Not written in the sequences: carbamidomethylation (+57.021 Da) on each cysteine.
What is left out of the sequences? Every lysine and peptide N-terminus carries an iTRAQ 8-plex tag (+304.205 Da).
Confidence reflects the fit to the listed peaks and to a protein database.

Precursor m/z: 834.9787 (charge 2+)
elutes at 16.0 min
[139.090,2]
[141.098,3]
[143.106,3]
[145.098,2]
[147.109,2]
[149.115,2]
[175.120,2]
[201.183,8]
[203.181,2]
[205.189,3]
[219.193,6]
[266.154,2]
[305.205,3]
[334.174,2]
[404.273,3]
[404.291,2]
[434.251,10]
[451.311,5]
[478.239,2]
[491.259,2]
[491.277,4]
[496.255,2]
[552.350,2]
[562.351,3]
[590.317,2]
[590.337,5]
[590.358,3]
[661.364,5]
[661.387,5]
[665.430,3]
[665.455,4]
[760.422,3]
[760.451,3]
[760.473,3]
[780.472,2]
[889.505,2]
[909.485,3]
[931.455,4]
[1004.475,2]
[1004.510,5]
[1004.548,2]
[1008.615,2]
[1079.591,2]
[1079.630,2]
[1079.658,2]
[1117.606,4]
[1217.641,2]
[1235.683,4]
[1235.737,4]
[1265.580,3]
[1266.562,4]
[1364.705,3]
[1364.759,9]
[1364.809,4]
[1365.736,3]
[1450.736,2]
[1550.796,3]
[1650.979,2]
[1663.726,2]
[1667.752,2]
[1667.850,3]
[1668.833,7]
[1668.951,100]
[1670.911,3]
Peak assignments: 451.311: y1 +K, 665.455: y3 +LT, 780.472: y4 +D, 1079.630: y7 +AVE, 1235.737: y9 +GV, 434.251: b1 +E, 491.277: b2 +G, 590.337: b3 +V, 661.387: b4 +A, 760.451: b5 +V, 889.505: b6 +E, 1004.510: b7 +D, 1117.606: b8 +L, 562.351: a3
Rank 1: EGVAVEDLTK
Reliability: 0.99
Alternative assignments: n/a
Molecular formula: C59[13C]14H125N17[15N]2O24 | Theoretical neutral mass: 1667.9555 Da | Matched intensity: 19% | Bond coverage: 9 of 9 | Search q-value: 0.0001 | Source protein: Stress-response A/B barrel domain-containing protein (Ahy_A08g039458, A0A444Y7G3) | Position in protein: 14-23 | Species: Arachis hypogaea | Observed mass: 1667.943 Da | Residues the ladder does not order: none

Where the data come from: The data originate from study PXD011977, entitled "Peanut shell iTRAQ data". The sample under study is from Arachis hypogaea. The digestion used trypsin. The measurements were made on TripleTOF 5600.